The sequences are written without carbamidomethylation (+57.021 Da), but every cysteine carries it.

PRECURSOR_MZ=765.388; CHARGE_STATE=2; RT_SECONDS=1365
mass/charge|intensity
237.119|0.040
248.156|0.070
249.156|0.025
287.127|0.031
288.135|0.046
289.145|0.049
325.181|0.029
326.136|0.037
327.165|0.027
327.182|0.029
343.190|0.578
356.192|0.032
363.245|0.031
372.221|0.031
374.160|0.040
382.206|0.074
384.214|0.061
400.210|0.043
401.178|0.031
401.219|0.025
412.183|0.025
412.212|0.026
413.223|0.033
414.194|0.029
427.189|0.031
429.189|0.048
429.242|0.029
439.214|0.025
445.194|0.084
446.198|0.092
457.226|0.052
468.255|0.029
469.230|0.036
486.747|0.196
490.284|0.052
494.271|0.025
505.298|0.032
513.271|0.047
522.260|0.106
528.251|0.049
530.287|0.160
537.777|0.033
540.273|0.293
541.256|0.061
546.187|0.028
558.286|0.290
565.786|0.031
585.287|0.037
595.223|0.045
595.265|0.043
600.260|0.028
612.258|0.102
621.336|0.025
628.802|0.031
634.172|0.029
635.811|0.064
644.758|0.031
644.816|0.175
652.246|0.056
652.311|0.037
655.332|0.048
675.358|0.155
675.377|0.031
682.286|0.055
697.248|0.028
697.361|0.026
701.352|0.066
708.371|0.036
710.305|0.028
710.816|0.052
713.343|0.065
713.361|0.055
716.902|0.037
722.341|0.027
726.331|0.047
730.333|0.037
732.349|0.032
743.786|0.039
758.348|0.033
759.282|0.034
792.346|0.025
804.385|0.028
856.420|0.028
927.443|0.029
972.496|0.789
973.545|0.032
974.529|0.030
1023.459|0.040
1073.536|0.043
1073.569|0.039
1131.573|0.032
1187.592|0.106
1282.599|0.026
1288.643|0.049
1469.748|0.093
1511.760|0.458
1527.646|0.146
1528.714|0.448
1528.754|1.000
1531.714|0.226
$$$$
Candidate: GALTGGTPAENAEITK
P(correct): 99%
Modifications: none
Molecular formula: C64H108N18O25
Monoisotopic mass: 1528.7733 Da
Intensity explained: 42%
Backbone bonds with an ion: 10 of 15
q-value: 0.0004
Neutral mass: 1528.761 Da
Residues whose order the peaks leave open: G1-A2, A9-E10, N11-A12, E13-I14, T15-K16
Assignments:
| m/z | ion |
|---|---|
| 248.156 | y2 |
| 325.181 | b4-H2O |
| 327.165 | int GTPA |
| 343.190 | b4 |
| 372.221 | a5 |
| 382.206 | b5-H2O |
| 400.210 | b5 |
| 486.747 | y9(2+) |
| 490.284 | y4 |
| 530.287 | a7 |
| 540.273 | b7-H2O |
| 558.286 | b7 |
| 565.786 | y11(2+) |
| 585.287 | y12-H2O(2+) |
| 612.258 | int PAENAE |
| 635.811 | y13-H2O(2+) |
| 644.816 | y13(2+) |
| 655.332 | b8 |
| 675.358 | y6 |
| 701.352 | y14(2+) |
| 708.371 | b9-H2O |
| 972.496 | y9 |
| 1023.459 | b12-NH3 |
| 1073.536 | y10 |
| 1187.592 | y12 |
| 1282.599 | b14 |
| 1288.643 | y13 |

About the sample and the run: Digestion enzyme: trypsin.